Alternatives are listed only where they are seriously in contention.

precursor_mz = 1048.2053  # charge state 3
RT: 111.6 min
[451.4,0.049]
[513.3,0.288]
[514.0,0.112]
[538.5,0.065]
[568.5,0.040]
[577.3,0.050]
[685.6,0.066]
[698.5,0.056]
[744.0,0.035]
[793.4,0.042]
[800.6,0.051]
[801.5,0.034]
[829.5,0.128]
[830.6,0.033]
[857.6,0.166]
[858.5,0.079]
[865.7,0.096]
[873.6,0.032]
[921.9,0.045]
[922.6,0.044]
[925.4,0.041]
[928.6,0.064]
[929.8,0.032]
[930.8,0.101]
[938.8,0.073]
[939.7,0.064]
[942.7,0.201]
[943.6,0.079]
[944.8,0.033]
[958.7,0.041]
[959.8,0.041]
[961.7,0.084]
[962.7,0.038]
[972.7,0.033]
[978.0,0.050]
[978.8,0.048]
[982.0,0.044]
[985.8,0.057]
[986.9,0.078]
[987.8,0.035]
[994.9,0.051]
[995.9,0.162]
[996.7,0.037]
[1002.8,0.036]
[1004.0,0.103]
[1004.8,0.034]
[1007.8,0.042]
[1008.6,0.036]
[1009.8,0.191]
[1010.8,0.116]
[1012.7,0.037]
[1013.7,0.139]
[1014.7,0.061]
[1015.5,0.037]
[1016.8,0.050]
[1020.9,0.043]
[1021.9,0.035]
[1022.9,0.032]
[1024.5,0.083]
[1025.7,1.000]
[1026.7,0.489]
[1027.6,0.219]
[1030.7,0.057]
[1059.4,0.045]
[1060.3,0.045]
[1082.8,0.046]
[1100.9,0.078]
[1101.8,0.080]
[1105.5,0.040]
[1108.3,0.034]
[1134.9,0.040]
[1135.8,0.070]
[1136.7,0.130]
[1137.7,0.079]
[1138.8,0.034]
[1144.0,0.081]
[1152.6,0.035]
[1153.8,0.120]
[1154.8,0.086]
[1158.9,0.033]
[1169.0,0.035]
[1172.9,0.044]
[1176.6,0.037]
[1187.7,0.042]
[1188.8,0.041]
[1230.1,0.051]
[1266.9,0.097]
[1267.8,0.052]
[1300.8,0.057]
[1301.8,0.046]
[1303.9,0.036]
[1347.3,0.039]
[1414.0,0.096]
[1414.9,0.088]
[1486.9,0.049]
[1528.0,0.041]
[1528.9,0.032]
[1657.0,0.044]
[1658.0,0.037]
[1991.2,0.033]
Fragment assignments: y1 +K[TMTpro] = 451.4, y2 +S = 538.5, y3 +M[Oxidation] = 685.6, y4 +D = 800.6, y5 +G = 857.6, y6 +A = 928.6, y7 +P = 1025.7, y7 2+ = 513.3, y8 +Q = 1153.8, y9 +L = 1266.9, y11 +GY = 1486.9, y13 2+ +NE = 865.7, b6 = 698.5, b7 +M = 829.5, b8 +I = 942.7, b9 +A = 1013.7, b10 +S = 1100.9, b11 +S = 1187.7, b12 +L = 1300.8, b13 +L = 1414.0, b14 +N = 1528.0, b15 +E = 1657.0, b18 2+ +GYL = 995.9, b20 2+ +QP = 1108.3, b21 2+ +A = 1144.0, y7-H2O = 1007.8, y8-NH3 = 1136.7, b10-H2O = 1082.8, b7 isotope = 830.6, y5 isotope = 858.5, y6 isotope = 929.8, b8 isotope = 943.6, b9 isotope = 1014.7, y7 isotope = 1026.7, y8-NH3 isotope = 1137.7, y8 isotope = 1154.8, y9 isotope = 1267.8, b12 isotope = 1301.8, b13 isotope = 1414.9, b14 isotope = 1528.9, b15 isotope = 1658.0
Best match: NRQEGLMIASSLLNEGYLQPAGDM[Oxidation]SK[TMTpro]
Match probability: 99%
Alternative assignments: n/a
Mods: oxidation on M24 and a TMTpro tag on K26 | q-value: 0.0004 | Protein: Pleckstrin (PLEK, P08567) | Position in protein: 173-198 | Species: Homo sapiens | Measured neutral mass: 3141.594 Da | Order taken from the database: N1-L6, G16-Y17

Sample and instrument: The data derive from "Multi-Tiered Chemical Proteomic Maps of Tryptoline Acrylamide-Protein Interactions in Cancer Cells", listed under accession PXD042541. The sample derives from Homo sapiens. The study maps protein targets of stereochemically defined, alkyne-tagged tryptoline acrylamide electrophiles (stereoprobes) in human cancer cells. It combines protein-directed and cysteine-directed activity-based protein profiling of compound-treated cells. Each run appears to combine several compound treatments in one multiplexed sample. Sample details: strain: Ramos; material: cells. Enzyme: trypsin. Fragmentation technique: CID. Fragment masses are of low resolution, good to about 0.5 m/z.